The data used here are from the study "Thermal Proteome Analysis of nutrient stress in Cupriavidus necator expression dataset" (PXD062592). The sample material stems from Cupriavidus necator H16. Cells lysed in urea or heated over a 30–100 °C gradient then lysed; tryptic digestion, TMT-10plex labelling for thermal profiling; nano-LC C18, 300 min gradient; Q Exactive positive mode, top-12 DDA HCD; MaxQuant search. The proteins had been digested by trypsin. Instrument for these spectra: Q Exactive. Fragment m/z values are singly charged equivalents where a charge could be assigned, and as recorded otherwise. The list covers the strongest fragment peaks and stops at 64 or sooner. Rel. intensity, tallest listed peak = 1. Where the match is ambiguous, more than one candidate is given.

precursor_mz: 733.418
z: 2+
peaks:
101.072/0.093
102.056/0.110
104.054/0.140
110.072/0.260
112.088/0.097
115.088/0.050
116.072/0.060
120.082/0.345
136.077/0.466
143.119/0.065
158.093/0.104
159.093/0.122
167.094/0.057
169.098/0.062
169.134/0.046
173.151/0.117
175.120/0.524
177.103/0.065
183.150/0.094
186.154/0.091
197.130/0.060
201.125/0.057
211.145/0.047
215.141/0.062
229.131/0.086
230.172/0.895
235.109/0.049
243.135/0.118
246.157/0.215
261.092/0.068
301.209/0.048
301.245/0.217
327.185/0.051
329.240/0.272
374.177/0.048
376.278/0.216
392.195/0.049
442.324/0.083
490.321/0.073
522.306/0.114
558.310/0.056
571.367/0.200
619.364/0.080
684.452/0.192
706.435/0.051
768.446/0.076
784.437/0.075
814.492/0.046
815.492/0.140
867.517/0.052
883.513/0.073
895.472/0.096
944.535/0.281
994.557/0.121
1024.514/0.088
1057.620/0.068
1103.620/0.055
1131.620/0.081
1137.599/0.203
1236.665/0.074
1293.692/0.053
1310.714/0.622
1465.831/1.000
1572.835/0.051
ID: (+229.16)-VIEIMEIYAR 0.99
Matched intensity: 59% | Species: Cupriavidus necator | Observed mass: 1464.821 Da | Stretches of unproven order: none
Annotated peaks: 175.12: y_1, 246.16: y_2, 522.31: y_4, 895.47: y_7, 1024.51: y_8, 1137.60: y_9, 329.24: b_1, 442.32: b_2, 571.37: b_3, 684.45: b_4, 815.49: b_5, 944.54: b_6, 1057.62: b_7, 158.09: y_1-NH3, 229.13: y_2-NH3, 392.20: y_3-NH3, 301.25: a_1, 1465.83: parent, 374.18: internal EIM, 102.06: imm E, 104.05: imm M, 112.09: imm R-NH3, 136.08: imm Y, 230.17: cleaved tag